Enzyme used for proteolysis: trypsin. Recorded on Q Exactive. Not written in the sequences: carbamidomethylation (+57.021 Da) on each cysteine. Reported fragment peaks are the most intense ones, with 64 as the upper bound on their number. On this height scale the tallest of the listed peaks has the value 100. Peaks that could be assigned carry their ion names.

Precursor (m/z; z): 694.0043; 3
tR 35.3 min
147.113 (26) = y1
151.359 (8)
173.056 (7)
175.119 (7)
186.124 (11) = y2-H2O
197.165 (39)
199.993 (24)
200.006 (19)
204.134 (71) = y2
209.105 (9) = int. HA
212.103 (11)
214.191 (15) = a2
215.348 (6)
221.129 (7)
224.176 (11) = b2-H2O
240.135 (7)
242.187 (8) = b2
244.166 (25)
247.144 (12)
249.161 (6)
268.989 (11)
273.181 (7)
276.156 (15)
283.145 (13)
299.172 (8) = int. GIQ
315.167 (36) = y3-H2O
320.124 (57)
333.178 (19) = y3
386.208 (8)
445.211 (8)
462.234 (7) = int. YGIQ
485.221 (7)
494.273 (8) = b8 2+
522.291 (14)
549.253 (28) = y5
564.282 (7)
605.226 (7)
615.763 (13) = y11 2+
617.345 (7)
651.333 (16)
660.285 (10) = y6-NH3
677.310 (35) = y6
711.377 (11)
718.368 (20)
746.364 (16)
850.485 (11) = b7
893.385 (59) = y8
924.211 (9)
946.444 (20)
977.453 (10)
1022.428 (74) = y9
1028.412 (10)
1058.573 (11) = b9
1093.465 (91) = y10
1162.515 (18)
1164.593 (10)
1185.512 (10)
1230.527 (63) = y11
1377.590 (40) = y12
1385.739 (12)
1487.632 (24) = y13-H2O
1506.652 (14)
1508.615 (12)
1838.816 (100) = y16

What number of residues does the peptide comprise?
It has 18 residues.

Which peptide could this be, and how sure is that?
KIYGIQFHAETDQSEEGK, high

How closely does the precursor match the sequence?
The error is +0.1 ppm relative to the theoretical m/z of 694.0042.